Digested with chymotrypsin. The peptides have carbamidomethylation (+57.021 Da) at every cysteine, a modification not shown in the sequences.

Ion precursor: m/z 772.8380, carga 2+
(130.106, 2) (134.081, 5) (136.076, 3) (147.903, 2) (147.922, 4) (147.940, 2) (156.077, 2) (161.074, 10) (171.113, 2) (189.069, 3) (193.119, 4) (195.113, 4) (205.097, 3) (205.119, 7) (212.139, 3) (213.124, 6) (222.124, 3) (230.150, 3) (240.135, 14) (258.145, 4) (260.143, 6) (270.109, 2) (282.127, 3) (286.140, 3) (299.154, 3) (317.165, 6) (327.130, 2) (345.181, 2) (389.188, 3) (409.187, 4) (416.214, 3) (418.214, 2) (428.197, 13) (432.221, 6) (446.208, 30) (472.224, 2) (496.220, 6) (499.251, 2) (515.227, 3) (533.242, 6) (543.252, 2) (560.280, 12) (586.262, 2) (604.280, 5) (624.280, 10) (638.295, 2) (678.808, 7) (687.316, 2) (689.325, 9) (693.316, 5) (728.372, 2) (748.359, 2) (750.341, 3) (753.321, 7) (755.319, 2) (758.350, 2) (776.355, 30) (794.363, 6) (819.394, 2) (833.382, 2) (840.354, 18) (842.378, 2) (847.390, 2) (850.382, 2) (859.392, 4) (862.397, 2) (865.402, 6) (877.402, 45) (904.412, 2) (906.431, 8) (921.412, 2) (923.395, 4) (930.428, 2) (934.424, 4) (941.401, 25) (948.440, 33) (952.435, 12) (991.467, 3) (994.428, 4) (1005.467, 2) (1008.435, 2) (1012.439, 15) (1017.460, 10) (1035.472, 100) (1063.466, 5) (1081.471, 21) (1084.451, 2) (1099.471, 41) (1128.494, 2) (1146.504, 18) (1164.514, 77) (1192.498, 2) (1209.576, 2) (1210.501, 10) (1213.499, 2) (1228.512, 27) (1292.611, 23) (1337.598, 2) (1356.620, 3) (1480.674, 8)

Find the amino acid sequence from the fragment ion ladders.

Precursor at m/z 772.8380 and 2+, hence neutral mass 1543.661 Da.

y ladder (C-terminus first), start = water + proton (19.018):
y(n) 409.187: +390.169 = a gap of unknown composition
y(n) 496.220: +87.033 = S
y(n) 624.280: +128.060 = Q
y(n) 753.321: +129.041 = E
y(n) 840.354: +87.033 = S
y(n) 941.401: +101.047 = T
y(n) 1012.439: +71.038 = A
y(n) 1099.471: +87.032 = S
y(n) 1228.512: +129.041 = E
y(n) 1356.620: +128.108 = K
Taking the last y ion from MH+ leaves 188.05 = a gap that fits G + M (order open)

b ions, from the N-terminus, starting at a proton (1.007):
b2 189.069: +188.062 = a gap that fits G + M, or S + T (order open)
b3 317.165: +128.096 = K
b4 446.208: +129.043 = E
b5 533.242: +87.034 = S
b6 604.280: +71.038 = A

From these steps alone: <188.062>KESATSEQS<390.169>.

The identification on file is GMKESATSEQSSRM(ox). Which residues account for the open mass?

The gap of 188.062 is GM, calculated 188.062.
The gap of 390.169 is SRM(ox), calculated 390.169.
The peptide's calculated mass is 1543.661 Da.

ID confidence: 99%
Ions assigned: {"409.187": "y(3)", "496.220": "y(4)", "624.280": "y(5)", "753.321": "y(6)", "840.354": "y(7)", "941.401": "y(8)", "1012.439": "y(9)", "1099.471": "y(10)", "1228.512": "y(11)", "1356.620": "y(12)", "678.808": "y(12)^2+", "189.069": "b(2)", "317.165": "b(3)", "446.208": "b(4)", "533.242": "b(5)", "604.280": "b(6)", "432.221": "y(4)-CH4SO", "560.280": "y(5)-CH4SO", "689.325": "y(6)-CH4SO", "776.355": "y(7)-CH4SO", "877.402": "y(8)-CH4SO", "923.395": "y(8)-H2O", "948.440": "y(9)-CH4SO", "994.428": "y(9)-H2O", "1035.472": "y(10)-CH4SO", "1164.514": "y(11)-CH4SO", "1210.501": "y(11)-H2O", "1292.611": "y(12)-CH4SO", "299.154": "b(3)-H2O", "428.197": "b(4)-H2O", "515.227": "b(5)-H2O", "586.262": "b(6)-H2O", "687.316": "b(7)-H2O", "161.074": "a(2)", "418.214": "a(4)", "345.181": "internal KES", "389.188": "internal MKE", "416.214": "internal KESA"}